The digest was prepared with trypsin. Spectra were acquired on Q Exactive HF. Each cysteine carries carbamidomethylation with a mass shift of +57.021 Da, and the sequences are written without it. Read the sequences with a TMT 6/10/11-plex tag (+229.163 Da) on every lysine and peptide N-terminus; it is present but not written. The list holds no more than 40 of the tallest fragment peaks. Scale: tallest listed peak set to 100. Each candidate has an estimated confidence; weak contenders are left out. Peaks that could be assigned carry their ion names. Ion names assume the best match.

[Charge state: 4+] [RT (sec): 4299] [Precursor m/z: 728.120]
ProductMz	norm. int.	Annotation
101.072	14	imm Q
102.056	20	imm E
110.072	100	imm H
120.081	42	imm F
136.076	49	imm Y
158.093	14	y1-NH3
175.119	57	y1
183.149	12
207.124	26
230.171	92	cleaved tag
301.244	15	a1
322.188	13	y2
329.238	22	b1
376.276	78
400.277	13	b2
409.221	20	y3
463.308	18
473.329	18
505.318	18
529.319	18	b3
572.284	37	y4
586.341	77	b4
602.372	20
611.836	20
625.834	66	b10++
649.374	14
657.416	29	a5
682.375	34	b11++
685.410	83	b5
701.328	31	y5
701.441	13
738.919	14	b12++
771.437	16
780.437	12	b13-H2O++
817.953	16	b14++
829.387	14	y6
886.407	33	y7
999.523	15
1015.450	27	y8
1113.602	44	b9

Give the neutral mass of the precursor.
Neutral mass: 2908.451 Da; formula: (m/z − 1.00728) × 4.

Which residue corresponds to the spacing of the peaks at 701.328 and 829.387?
A gap of 128.059 fits glutamine (Q), residue mass 128.059.

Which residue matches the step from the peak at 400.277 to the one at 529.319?
The observed gap, 129.042, agrees with the residue mass of glutamate (E), 129.043.

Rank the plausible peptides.
VAEGVPTTEHLLTGLM[Oxidation]EGQEYSFR [0.99]

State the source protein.
Titin (Ttn, A2ASS6), residues 15822 to 15845.

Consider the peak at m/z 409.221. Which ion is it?
m/z 409.221, ion y3, the last 3 residues (SFR), charge 1+.

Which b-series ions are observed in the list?
b1, b2, b3, b4, b5, b9, b10, b11, b12 and b14.